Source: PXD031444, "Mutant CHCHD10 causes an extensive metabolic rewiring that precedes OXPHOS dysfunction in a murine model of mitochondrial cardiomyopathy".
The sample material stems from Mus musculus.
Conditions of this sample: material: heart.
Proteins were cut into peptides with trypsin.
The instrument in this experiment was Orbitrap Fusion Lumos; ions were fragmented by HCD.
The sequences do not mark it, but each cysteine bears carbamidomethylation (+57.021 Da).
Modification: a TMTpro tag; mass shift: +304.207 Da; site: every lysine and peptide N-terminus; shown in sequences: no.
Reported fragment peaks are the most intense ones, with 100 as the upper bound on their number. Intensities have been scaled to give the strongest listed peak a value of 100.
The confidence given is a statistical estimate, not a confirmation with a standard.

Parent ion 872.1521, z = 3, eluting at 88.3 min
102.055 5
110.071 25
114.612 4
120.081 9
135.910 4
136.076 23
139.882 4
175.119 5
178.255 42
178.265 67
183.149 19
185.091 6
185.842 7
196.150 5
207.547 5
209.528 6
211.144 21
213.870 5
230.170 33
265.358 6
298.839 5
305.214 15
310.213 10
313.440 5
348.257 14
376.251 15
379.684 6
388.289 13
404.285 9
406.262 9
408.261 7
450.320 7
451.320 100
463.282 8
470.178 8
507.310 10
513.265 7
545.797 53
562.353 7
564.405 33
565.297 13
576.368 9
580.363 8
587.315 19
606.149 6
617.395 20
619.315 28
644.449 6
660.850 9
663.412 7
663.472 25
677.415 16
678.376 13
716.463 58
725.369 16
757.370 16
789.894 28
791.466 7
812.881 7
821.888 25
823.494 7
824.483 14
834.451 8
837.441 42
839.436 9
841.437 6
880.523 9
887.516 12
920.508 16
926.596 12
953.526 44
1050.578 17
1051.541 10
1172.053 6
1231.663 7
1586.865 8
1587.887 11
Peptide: ASITFEHM[+15.9949]FEEVPIVIK
P(correct): 0.99
Modifications: oxidation on M8 | Chemical formula: C109[13C]14H194N22[15N]4O33S | Mass error: -1.1 ppm | Cleavages seen: 13 of 16 | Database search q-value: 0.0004 | Residues the ladder does not order: F9-E10, V12-I14
Identified fragments: y1 451.320; b7 2+ 545.797; b6 953.526; y2 564.405; b8 2+ 619.315; y3 663.472; b11 2+ 821.888; immonium H 110.071; b10 2+ 757.370; b4 677.415; b1 376.251; tag ion 305.214; b5 824.483; a1 348.257; VPI internal 310.213; b3 576.368; immonium F 120.081; b2 463.282; b11-H2O 2+ 812.881; immonium E 102.055